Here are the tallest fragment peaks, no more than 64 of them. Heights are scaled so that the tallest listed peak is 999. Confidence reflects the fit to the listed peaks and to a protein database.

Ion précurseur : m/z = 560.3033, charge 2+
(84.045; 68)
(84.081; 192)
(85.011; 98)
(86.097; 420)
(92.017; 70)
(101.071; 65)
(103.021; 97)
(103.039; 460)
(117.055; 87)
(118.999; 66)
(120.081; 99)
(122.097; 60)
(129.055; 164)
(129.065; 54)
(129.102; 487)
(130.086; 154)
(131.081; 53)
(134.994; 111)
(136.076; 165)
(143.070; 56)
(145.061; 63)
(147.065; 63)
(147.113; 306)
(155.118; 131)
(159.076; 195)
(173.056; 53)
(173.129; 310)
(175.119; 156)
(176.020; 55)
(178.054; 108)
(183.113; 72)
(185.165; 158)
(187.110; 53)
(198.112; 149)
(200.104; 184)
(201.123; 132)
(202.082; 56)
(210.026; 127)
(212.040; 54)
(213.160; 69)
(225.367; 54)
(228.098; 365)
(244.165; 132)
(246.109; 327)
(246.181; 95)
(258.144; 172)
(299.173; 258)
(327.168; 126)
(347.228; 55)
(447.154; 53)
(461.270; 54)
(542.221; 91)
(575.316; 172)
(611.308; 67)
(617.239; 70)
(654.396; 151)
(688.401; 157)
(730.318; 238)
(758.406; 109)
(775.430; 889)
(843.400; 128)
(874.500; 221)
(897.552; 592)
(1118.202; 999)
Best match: SGTVSLNNTVK
Posterior probability: 99%
Modifications: none
Elemental formula: C46H82N14O18
Calculated monoisotopic mass: 1118.5932 Da
Precursor error: -1.0 ppm
Matched intensity: 39%
Backbone bonds with an ion: 9 of 10
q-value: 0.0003
Protein: Transcription initiation factor IIF subunit alpha (TFG1, P41895)
Peaks accounted for:
(84.045; 68) = unassigned
(84.081; 192) = immonium K-NH3
(85.011; 98) = unassigned
(86.097; 420) = immonium L/I
(92.017; 70) = unassigned
(101.071; 65) = unassigned
(103.021; 97) = unassigned
(103.039; 460) = unassigned
(117.055; 87) = unassigned
(118.999; 66) = unassigned
(120.081; 99) = unassigned
(122.097; 60) = unassigned
(129.055; 164) = unassigned
(129.065; 54) = unassigned
(129.102; 487) = y1-H2O
(130.086; 154) = y1-NH3
(131.081; 53) = unassigned
(134.994; 111) = unassigned
(136.076; 165) = unassigned
(143.070; 56) = unassigned
(145.061; 63) = b2
(147.065; 63) = unassigned
(147.113; 306) = y1
(155.118; 131) = unassigned
(159.076; 195) = unassigned
(173.056; 53) = unassigned
(173.129; 310) = unassigned
(175.119; 156) = unassigned
(176.020; 55) = unassigned
(178.054; 108) = unassigned
(183.113; 72) = unassigned
(185.165; 158) = unassigned
(187.110; 53) = unassigned
(198.112; 149) = unassigned
(200.104; 184) = unassigned
(201.123; 132) = unassigned
(202.082; 56) = unassigned
(210.026; 127) = unassigned
(212.040; 54) = unassigned
(213.160; 69) = unassigned
(225.367; 54) = unassigned
(228.098; 365) = b3-H2O
(244.165; 132) = unassigned
(246.109; 327) = b3
(246.181; 95) = y2
(258.144; 172) = GTV internal
(299.173; 258) = unassigned
(327.168; 126) = b4-H2O
(347.228; 55) = y3
(447.154; 53) = unassigned
(461.270; 54) = y4
(542.221; 91) = unassigned
(575.316; 172) = y5
(611.308; 67) = unassigned
(617.239; 70) = unassigned
(654.396; 151) = unassigned
(688.401; 157) = y6
(730.318; 238) = unassigned
(758.406; 109) = y7-NH3
(775.430; 889) = y7
(843.400; 128) = unassigned
(874.500; 221) = y8
(897.552; 592) = unassigned
(1118.202; 999) = unassigned

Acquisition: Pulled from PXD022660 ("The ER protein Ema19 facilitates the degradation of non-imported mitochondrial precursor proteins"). Species in the dataset: Chlamydomonas reinhardtii and Saccharomyces cerevisiae. Yeast grown in full glucose medium, glass-bead lysis, GFP-Trap pull-down, on-bead trypsin digest, C18 stage tips; 30 cm C18 column, 90 min gradient, Q Exactive HF, data-dependent top15 HCD. Sample details: material: cell lysate; medium: full medium with 2% glucose; extract: GFP-Trap co-immunoprecipitation, on-bead tryptic digest. Proteolysis was carried out with trypsin. Recorded on Q Exactive HF. Multiply charged fragments may be listed at their singly charged m/z, since the data were charge-deconvoluted.